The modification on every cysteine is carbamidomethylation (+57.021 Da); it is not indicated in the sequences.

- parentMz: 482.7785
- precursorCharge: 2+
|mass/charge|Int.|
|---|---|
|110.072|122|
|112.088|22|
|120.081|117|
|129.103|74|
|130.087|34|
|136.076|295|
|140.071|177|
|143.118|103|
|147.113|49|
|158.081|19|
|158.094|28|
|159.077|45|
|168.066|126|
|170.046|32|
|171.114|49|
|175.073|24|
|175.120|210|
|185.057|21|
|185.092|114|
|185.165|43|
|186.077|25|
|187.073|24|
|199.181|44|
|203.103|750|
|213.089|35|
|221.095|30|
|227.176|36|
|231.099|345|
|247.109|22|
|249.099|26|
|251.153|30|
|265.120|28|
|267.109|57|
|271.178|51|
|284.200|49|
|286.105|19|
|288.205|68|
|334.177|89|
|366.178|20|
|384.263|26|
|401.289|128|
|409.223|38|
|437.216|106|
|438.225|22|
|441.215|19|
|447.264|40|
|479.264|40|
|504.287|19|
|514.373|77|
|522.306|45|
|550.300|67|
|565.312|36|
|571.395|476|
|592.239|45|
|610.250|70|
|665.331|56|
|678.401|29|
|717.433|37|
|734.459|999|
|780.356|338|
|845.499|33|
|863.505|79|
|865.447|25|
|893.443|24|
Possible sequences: {"TEYGLLIR": 0.99}
Modifications: none
Mass error: +3.6 ppm
Taxon: Homo sapiens
Order not fixed by the main ion series: none
Peak assignments: 175.120 = y1, 288.205 = y2, 401.289 = y3, 514.373 = y4, 571.395 = y5, 734.459 = y6, 863.505 = y7, 231.099 = b2, 158.094 = y1-NH3, 271.178 = y2-NH3, 384.263 = y3-NH3, 717.433 = y6-NH3, 845.499 = y7-H2O, 213.089 = b2-H2O, 203.103 = a2, 143.118 = GL-CO internal, 171.114 = GL internal, 199.181 = LL-CO internal, 227.176 = LL internal, 284.200 = GLL internal, 334.177 = YGL internal, 447.264 = YGLL internal, 112.088 = R-NH3 immonium, 136.076 = Y immonium

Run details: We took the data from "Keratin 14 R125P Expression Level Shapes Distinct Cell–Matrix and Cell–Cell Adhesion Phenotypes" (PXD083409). The sample material stems from Homo sapiens. Conditions of this sample: material: integrin adhesion complexes from keratinocytes; time: 72 h culture; extract: DTBP-crosslinked integrin adhesion complex isolation, in-gel trypsin digestion. Digest: trypsin. Measurements were performed with Q Exactive HF as the instrument.